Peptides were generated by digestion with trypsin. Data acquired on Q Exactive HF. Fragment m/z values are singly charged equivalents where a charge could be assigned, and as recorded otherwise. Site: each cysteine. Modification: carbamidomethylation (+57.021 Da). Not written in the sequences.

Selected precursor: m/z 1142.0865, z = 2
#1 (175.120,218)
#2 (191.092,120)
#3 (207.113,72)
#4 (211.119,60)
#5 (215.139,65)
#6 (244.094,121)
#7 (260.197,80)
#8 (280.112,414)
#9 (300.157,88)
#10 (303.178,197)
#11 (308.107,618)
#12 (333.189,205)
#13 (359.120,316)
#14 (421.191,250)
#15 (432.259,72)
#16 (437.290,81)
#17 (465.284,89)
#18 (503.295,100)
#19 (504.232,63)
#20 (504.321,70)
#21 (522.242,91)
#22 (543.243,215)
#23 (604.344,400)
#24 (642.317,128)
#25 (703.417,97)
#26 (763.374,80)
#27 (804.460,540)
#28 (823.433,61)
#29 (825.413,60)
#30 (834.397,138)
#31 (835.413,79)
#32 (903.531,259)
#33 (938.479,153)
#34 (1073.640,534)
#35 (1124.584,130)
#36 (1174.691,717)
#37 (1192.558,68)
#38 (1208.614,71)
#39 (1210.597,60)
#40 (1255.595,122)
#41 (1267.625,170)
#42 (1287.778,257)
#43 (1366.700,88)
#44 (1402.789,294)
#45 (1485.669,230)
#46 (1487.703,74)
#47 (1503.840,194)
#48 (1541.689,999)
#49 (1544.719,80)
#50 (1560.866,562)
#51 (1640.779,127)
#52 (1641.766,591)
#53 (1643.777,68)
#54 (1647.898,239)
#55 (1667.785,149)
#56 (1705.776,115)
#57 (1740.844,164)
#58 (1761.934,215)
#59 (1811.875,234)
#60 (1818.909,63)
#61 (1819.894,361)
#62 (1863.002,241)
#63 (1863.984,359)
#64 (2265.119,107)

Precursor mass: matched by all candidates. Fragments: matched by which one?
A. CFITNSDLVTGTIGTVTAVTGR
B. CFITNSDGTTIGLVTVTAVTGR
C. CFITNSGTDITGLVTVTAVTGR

C

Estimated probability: 99%
Identified fragments: y1 (175.12) | y3 (333.19) | y4 (432.26) | y5 (503.30) | y6 (604.34) | y7 (703.42) | y8 (804.46) | y9 (903.53) | y11 (1073.64) | y12 (1174.69) | y13 (1287.78) | y14 (1402.79) | y15 (1503.84) | y16 (1560.87) | y17 (1647.90) | y18 (1761.93) | y19 (1863.00) | b2 (308.11) | b3 (421.19) | b4 (522.24) | b4-H2O (504.23) | a2 (280.11) | internal IT (215.14)